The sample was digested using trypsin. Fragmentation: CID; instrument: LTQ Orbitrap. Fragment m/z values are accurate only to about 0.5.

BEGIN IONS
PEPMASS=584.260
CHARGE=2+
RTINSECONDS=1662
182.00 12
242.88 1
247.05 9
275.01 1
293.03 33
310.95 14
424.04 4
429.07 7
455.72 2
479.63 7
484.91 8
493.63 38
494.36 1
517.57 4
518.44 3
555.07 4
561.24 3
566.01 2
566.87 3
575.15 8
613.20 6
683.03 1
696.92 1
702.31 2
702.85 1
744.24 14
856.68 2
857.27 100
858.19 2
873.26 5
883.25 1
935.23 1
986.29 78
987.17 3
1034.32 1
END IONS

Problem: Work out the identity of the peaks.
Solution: 182.00 (y1+) | 293.03 (y2-H2O+) | 310.95 (y2+) | 424.04 (y3+) | 429.07 (b7++) | 493.63 (b8++) | 555.07 (y4+) | 575.15 (precursor-H2O++) | 613.20 (b5+) | 744.24 (b6+) | 857.27 (b7+) | 858.19 (b7+ isotope) | 986.29 (b8+) | 987.17 (b8+ isotope)

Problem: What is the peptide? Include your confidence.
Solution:
* FHAEQMIEY - 99%